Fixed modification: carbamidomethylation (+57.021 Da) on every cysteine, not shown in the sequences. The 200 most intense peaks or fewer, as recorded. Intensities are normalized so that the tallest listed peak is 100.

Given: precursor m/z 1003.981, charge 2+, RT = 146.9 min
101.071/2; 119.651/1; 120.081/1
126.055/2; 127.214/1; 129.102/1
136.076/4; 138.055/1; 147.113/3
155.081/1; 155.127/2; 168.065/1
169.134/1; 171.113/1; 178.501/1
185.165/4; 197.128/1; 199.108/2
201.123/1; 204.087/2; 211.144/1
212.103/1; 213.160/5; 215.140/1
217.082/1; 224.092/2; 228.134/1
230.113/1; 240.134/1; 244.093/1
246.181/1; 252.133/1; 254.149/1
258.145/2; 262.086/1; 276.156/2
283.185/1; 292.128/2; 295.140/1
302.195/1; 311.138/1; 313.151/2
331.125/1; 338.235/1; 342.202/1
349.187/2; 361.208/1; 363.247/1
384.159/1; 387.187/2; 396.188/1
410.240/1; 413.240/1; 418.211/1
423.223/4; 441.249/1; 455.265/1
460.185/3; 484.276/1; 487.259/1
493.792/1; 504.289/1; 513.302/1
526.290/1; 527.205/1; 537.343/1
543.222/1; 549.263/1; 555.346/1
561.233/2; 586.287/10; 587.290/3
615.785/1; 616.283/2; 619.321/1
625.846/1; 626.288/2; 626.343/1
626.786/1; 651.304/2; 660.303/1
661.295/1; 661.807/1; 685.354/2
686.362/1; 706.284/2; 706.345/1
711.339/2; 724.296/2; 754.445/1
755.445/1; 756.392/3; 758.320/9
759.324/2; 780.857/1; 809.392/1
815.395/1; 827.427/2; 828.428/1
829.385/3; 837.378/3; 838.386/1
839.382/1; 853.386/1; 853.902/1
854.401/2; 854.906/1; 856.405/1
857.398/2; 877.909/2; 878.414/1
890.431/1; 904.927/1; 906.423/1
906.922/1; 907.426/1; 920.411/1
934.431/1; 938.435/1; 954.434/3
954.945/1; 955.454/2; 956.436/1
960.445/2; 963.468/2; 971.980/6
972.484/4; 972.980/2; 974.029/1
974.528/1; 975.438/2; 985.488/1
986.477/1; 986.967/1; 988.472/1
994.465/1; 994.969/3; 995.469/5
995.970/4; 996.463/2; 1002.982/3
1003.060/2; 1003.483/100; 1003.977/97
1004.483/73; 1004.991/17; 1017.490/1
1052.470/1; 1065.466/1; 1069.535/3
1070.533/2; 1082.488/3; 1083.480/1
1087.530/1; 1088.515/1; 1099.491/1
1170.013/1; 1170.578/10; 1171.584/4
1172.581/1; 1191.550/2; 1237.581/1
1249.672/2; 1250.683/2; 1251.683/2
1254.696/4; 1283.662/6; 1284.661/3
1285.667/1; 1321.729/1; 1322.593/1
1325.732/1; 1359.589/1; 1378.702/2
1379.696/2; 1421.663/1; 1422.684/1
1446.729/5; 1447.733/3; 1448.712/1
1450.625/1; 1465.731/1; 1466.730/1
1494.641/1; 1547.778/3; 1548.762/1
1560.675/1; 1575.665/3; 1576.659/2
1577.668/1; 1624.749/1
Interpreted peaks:
| m/z | ion |
|---|---|
| 147.113 | y1 |
| 276.156 | y2 |
| 423.223 | y3 |
| 586.287 | y4 |
| 685.354 | y5 |
| 756.392 | y6 |
| 827.427 | y7 |
| 1069.535 | y9 |
| 1170.578 | y10 |
| 1283.662 | y11 |
| 1446.729 | y12 |
| 1547.778 | y13 |
| 904.927 | y15++ |
| 955.454 | y16++ |
| 199.108 | b2 |
| 313.151 | b3 |
| 460.185 | b4 |
| 561.233 | b5 |
| 724.296 | b6 |
| 837.378 | b7 |
| 938.435 | b8 |
| 1052.470 | b9 |
| 1322.593 | b12 |
| 1421.663 | b13 |
| 129.102 | y1-H2O |
| 258.145 | y2-H2O |
| 295.140 | b3-H2O |
| 396.188 | b4-CH4SO |
| 543.222 | b5-H2O |
| 660.303 | b6-CH4SO |
| 706.284 | b6-H2O |
| 920.411 | b8-H2O |
| 988.472 | b9-CH4SO |
| 171.113 | a2 |
| 971.980 | prec-CH4SO++ |
| 994.969 | prec-H2O++ |
| 995.469 | prec-NH3++ |
| 1003.977 | prec++ |
| 197.128 | int IT-H2O |
| 215.140 | int IT |
| 262.086 | int NM(ox) |
| 311.138 | int YF |
| 101.071 | imm Q |
| 120.081 | imm F |
| 136.076 | imm Y |
| 587.290 | y4 iso1 |
| 686.362 | y5 iso1 |
| 828.428 | y7 iso1 |
| 838.386 | b7 iso1 |
| 972.484 | prec-CH4SO++ iso1 |
| 972.980 | prec-CH4SO++ iso2 |
| 995.970 | prec-NH3++ iso1 |
| 996.463 | prec-NH3++ iso2 |
| 1004.483 | prec++ iso1 |
| 1004.991 | prec++ iso2 |
| 1070.533 | y9 iso1 |
| 1171.584 | y10 iso1 |
| 1172.581 | y10 iso2 |
| 1284.661 | y11 iso1 |
| 1285.667 | y11 iso2 |
| 1447.733 | y12 iso1 |
Hits:
  PTNM(ox)TYITNQAAVYFEK | 99%
Molecular formula: C90H135N21O29S; Calculated mass: 2005.9455 Da; Intensity explained: 56%; Organism: Homo sapiens; Neutral mass: 2005.947 Da

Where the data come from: Sample source (organism): Homo sapiens. The study asks how loss of mitochondrial DNA affects the whole cell by comparing rho0 cells with their parental osteosarcoma line 143B.TK-. Proteome, phosphoproteome and ubiquitinome were quantified by SILAC with label-swap replicates, so each run holds a mix of both cell lines. Targeted metabolomics by MRM was done alongside. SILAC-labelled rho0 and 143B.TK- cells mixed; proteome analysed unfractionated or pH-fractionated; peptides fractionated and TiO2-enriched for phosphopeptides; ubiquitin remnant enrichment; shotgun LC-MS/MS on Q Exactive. Experimental condition: material: cells; strain: 143B.TK- and its rho0 derivative (mixed); method: SILAC labelling, Q Exactive; silac mix: rho0 cells versus parental 143B.TK- cells. Fragmented by HCD.